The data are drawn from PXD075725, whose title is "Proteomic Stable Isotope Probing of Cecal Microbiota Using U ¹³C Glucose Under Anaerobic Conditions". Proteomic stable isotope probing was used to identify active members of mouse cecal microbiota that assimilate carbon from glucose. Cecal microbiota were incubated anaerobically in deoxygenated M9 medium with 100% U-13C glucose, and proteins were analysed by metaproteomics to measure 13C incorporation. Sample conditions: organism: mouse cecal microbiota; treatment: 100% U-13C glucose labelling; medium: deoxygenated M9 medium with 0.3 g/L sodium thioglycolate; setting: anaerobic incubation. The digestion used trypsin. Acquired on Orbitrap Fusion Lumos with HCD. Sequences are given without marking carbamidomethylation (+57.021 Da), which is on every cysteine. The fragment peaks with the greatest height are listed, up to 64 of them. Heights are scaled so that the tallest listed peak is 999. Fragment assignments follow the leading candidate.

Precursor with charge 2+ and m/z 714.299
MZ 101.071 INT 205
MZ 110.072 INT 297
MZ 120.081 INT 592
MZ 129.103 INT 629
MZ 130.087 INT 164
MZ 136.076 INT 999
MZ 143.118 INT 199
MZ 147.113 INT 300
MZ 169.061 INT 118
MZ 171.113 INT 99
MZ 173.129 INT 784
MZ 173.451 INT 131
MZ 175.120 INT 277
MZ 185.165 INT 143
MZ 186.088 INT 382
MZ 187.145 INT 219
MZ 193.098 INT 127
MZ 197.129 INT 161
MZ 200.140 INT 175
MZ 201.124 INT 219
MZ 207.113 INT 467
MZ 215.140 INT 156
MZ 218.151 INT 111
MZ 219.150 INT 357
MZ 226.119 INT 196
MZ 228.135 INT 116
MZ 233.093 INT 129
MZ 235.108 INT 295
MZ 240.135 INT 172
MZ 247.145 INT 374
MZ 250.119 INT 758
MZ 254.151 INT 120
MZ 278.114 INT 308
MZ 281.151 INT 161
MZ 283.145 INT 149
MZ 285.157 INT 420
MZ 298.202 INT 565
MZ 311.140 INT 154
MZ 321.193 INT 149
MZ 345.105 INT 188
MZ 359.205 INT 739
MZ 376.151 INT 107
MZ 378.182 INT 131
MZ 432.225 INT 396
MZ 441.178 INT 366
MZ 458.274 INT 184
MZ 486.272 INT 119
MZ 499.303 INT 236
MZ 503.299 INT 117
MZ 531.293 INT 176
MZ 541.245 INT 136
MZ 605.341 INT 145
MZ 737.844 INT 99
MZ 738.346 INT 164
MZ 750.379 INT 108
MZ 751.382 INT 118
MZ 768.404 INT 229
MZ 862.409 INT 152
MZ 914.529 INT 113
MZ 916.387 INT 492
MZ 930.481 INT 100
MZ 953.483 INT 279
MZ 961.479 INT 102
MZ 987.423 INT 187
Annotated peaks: y1-H2O at 129.103, y1-NH3 at 130.087, Imm-Y at 136.076, y1 at 147.113, y2-H2O at 200.140, y2-NH3 at 201.124, y2 at 218.151, a2 at 250.119, b2 at 278.114, internal PYD at 376.151, y3 at 378.182, b3 at 441.178, y4 at 541.245, y7 at 916.387, y8 at 987.423
Peptide call: NYYAPYDYCAK
Reliability: 0.99
Formula: C66H86N14O20S
Share of listed intensity explained: 31%
Residues the ladder does not order: N1-Y2, P5-D7